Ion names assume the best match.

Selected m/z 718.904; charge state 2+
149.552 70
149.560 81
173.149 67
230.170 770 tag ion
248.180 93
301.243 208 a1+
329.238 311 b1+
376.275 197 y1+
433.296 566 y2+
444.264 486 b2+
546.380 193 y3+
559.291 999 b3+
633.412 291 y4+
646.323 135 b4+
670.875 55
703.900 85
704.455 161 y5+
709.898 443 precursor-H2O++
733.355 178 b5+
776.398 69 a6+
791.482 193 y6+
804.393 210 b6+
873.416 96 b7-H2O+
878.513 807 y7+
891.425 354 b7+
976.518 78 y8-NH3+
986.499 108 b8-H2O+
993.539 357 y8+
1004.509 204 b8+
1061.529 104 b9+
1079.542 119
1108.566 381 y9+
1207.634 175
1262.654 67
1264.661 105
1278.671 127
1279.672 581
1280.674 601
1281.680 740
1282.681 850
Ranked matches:
#1 [TMT6plex]-VDDSSASIGK[TMT6plex] | secure, 99%
PTMs: a TMT 6/10/11-plex tag on the N-terminus and a TMT 6/10/11-plex tag on K10 | Formula: C55[13C]8H107N13[15N]2O22 | Share of listed intensity explained: 67% | Source protein: glycine--tRNA ligase (CTHT_0023340, G0S4S3) | Measured neutral mass: 1435.793 Da | Order not fixed by the main ion series: none

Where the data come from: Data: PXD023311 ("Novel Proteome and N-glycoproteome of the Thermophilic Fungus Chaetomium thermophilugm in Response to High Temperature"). The sample was obtained from Thermochaetoides thermophila. The sample: strain: CGMCC 3.17990; material: mycelium; medium: CCM medium; time: 3 days growth; temperature: 30, 50 and 55 °C mixed in one TMT set; fraction: 11. The proteins underwent trypsin digestion. Setup: Q Exactive Plus, HCD.